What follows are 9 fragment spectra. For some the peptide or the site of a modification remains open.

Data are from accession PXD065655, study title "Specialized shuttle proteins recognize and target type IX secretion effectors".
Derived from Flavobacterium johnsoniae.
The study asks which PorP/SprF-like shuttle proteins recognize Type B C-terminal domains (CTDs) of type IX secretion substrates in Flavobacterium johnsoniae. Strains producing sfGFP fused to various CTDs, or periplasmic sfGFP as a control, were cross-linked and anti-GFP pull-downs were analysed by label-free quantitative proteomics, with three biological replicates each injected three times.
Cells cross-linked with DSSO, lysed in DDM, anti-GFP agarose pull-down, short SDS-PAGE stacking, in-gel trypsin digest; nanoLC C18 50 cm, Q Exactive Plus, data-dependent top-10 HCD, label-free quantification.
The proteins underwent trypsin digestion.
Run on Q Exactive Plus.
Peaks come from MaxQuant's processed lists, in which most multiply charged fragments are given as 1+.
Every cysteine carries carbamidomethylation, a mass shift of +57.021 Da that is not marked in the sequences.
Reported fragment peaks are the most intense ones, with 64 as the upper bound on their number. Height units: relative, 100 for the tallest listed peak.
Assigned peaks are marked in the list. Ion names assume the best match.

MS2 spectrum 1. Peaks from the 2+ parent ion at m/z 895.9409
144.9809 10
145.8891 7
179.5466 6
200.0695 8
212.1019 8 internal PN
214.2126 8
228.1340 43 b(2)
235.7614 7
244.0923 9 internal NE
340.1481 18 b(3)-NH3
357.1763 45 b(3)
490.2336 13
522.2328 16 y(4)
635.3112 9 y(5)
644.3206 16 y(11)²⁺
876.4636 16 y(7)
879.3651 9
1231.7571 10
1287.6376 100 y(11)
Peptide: LNEFPNAELQINCTK
Assignment confidence: 0.90
Other possibilities: none
Precursor mass error: +0.2 ppm | Organism: Flavobacterium johnsoniae | Neutral mass: 1789.867 Da | Order taken from the database: L1-N2, P5-E8, L9-Q10, N12-K15

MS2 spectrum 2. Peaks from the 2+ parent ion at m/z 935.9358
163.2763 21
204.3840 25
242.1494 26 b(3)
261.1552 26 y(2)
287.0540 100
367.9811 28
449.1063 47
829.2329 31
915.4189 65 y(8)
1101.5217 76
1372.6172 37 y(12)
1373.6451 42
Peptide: AAVQEGDVWSIM(+15.99)GSYNK
Assignment confidence: 0.90
Other possibilities: none
Precursor mass error: +0.2 ppm | Neutral mass: 1869.857 Da | Order taken from the database: A1-V3, Q4-E5, G6-W9, S10-Y15, N16-K17

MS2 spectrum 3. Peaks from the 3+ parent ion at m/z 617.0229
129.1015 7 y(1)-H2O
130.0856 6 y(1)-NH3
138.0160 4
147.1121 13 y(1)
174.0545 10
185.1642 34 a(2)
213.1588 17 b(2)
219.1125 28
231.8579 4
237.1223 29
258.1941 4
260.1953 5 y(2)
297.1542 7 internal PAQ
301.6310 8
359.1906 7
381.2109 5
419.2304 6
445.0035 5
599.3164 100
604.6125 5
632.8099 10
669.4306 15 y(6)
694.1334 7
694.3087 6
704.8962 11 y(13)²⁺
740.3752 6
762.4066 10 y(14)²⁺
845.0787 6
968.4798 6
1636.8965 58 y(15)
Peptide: VLIDGRPSNIDPAQLLK
Assignment confidence: 0.90
Other possibilities: none
Precursor mass error: -0.0 ppm | Neutral mass: 1848.047 Da | Order taken from the database: V1-L2, G5-D11, P12-L15

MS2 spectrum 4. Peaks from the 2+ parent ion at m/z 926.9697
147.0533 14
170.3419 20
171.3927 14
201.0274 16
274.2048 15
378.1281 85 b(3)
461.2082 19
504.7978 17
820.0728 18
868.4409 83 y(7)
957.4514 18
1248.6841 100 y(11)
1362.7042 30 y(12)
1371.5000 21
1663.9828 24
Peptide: DDFLNGPLIYNTTIEK
Assignment confidence: 0.90
Other possibilities: none
Precursor mass error: -0.3 ppm | Organism: Flavobacterium johnsoniae | Neutral mass: 1851.925 Da | Order taken from the database: D1-F3, G6-I9, Y10-K16

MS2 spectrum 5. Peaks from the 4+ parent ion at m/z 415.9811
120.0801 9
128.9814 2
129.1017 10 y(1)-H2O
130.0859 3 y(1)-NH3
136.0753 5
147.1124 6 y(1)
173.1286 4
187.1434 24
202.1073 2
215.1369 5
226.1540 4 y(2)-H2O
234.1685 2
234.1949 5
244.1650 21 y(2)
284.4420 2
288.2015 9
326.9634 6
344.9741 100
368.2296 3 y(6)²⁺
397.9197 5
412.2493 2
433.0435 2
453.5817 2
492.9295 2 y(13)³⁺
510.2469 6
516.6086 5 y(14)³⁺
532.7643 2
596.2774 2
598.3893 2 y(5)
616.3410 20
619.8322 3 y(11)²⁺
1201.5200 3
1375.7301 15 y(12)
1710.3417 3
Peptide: IATHSESLSHLQIPK
Assignment confidence: 0.99
Other possibilities: none
Precursor mass error: +0.5 ppm | Organism: Flavobacterium johnsoniae | Neutral mass: 1659.895 Da | Order taken from the database: S5-S9, L11-I13

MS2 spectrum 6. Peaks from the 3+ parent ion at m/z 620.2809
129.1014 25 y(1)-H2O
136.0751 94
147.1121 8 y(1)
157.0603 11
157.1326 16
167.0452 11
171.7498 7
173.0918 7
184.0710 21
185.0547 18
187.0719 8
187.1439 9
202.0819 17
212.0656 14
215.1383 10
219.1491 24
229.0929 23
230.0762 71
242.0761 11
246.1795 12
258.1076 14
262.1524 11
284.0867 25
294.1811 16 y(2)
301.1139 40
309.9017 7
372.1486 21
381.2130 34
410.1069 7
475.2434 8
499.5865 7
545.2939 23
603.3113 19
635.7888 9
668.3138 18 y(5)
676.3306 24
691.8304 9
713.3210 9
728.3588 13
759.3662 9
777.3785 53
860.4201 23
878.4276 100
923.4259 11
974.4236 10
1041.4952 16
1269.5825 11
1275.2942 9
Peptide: KAQFDTQENENEMFK
Assignment confidence: 0.60
Other possibilities: none
Neutral mass: 1857.821 Da

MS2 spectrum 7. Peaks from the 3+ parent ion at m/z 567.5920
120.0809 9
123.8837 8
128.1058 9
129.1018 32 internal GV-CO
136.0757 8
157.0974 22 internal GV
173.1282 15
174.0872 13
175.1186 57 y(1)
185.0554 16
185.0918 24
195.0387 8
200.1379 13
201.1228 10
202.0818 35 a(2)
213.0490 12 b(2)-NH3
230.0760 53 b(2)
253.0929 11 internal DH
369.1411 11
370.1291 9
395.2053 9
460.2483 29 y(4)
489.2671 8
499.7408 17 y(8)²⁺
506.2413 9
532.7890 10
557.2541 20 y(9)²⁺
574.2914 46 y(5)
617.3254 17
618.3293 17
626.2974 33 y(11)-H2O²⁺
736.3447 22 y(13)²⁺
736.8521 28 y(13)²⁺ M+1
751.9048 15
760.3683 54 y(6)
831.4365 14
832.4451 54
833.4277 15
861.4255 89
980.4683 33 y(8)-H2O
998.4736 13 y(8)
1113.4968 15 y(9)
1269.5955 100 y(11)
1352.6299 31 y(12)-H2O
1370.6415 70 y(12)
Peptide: DNTTGVDHTWNGVER
Assignment confidence: 0.99
Other possibilities: none
Precursor mass error: -0.5 ppm | Neutral mass: 1699.754 Da | Order taken from the database: D1-N2, G5-V6, H8-T9, G12-E14

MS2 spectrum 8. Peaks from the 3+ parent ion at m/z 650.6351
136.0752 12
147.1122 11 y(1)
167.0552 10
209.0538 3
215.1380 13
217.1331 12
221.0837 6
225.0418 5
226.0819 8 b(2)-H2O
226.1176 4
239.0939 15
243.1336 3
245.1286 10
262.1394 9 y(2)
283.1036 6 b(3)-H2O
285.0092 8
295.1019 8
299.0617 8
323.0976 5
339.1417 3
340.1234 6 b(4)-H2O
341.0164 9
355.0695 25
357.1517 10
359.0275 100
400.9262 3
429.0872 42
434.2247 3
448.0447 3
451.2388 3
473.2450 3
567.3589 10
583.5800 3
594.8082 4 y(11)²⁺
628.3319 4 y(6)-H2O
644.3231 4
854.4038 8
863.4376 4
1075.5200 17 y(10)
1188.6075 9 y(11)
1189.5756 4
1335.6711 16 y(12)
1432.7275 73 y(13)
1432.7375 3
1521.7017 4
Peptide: ENGGCPFLDADKDGVLDK
Assignment confidence: 0.90
Other possibilities: none
Precursor mass error: -0.1 ppm | Neutral mass: 1948.883 Da | Order taken from the database: E1-C5, D9-L16

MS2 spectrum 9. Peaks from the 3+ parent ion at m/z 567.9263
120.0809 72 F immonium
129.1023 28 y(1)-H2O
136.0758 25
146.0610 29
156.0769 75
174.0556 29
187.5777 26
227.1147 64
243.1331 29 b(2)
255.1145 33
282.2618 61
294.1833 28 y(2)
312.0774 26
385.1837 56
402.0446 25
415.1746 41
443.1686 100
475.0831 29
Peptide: IESVM(+15.99)QTASNESDFK
Assignment confidence: 0.60
Other possibilities: none
Neutral mass: 1700.757 Da